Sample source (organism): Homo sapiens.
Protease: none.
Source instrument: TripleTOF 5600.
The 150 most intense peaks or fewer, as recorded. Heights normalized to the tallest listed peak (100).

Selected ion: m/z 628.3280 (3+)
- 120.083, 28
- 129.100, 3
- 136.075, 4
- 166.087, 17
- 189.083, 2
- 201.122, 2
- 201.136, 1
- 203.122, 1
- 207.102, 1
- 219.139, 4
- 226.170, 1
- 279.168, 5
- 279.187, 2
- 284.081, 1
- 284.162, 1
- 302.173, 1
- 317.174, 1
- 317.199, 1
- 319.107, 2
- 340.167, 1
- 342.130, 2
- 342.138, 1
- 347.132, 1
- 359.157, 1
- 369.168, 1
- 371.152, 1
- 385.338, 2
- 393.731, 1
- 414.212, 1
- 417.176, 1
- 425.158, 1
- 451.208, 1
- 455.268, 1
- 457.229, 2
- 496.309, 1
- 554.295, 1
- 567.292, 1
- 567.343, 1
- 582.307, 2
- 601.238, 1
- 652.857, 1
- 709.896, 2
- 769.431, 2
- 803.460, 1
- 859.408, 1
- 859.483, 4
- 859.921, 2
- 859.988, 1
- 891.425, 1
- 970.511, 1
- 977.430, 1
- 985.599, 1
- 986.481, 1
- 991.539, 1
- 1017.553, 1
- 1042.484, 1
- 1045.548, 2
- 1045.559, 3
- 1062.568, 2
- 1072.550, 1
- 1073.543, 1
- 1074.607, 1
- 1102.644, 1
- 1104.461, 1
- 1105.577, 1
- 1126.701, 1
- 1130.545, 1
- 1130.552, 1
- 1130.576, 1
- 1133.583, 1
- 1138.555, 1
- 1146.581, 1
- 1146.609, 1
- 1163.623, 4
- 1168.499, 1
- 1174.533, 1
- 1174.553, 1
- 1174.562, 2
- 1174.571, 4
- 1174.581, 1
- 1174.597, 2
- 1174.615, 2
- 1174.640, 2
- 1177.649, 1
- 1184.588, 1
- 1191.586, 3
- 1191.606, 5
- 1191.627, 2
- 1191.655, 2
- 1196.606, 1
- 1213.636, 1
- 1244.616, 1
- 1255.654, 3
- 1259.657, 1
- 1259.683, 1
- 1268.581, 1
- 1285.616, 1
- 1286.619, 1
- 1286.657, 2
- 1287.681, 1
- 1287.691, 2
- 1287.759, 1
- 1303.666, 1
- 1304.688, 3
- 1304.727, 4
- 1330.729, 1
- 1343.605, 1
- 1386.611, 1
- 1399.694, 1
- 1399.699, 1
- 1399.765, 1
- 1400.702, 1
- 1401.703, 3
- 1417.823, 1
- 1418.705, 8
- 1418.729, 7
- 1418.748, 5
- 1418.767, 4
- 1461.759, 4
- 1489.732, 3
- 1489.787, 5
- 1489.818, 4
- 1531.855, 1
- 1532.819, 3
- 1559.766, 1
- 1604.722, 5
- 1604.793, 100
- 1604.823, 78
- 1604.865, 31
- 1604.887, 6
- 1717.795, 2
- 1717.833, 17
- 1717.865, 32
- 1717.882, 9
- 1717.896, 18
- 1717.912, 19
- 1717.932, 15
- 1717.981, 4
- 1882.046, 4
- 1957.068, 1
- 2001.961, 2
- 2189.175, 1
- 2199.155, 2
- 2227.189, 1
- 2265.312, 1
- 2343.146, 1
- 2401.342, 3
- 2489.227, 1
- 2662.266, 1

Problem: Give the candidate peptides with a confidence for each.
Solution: TSITRARFEELNADLF
Assignment confidence: very strong, 99%

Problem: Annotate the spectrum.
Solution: 120.083 immonium F; 166.087 y_1; 189.083 b_2; 279.168 y_2; 284.162 b_3-H2O; 302.173 b_3; 393.731 b_7^2; 652.857 b_11^2; 769.431 b_7-NH3; 1045.548 b_9-NH3; 1062.568 b_9; 1163.623 a_10; 1174.581 b_10-NH3; 1191.606 b_10; 1286.657 b_11-H2O; 1287.681 b_11-H2O+i; 1287.691 b_11-NH3; 1304.688 b_11; 1401.703 b_12-NH3; 1418.748 b_12; 1461.759 a_13; 1489.787 b_13; 1604.793 b_14; 1717.882 b_15

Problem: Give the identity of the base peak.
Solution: It is b_14 at m/z 1604.793: the first 14 residues (TSITRARFEELNAD), charge 1+.

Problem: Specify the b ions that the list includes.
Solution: b2, b3, b7, b9, b10, b11, b12, b13, b14 and b15.

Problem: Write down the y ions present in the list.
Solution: y1 and y2.